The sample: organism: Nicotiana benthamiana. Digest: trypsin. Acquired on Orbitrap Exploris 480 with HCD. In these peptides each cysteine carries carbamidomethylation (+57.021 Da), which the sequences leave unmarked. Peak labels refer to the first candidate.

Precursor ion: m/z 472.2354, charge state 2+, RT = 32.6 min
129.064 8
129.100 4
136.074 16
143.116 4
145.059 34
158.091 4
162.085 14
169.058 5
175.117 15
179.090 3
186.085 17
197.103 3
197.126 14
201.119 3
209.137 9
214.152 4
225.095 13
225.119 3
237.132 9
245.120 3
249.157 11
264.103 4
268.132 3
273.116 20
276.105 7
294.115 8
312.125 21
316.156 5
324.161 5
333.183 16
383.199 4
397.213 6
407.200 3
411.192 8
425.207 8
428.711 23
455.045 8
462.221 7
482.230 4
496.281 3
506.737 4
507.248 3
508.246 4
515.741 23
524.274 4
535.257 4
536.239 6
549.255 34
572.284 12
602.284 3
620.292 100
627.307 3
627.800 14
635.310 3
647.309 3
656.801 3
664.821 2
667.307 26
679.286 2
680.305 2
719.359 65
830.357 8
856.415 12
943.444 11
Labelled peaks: y(1)-NH3 = 158.091; y(1) = 175.117; a(2) = 197.103; internal HV-CO = 209.137; b(2) = 225.095; internal HV = 237.132; y(3)-NH3 = 316.156; b(3) = 324.161; y(3) = 333.183; y(8)++ = 428.711; y(4) = 462.221; b(5) = 482.230; y(5) = 549.255; y(6)-H2O = 602.284; y(6) = 620.292; y(7) = 719.359; y(8) = 856.415; precursor = 943.444
Ranking:
- SHVASESAR (confidence 99%)
PTMs: none; Calculated monoisotopic mass: 942.4519 Da; Measured neutral mass: 942.456 Da; Peptide ends: one end was not made by the enzyme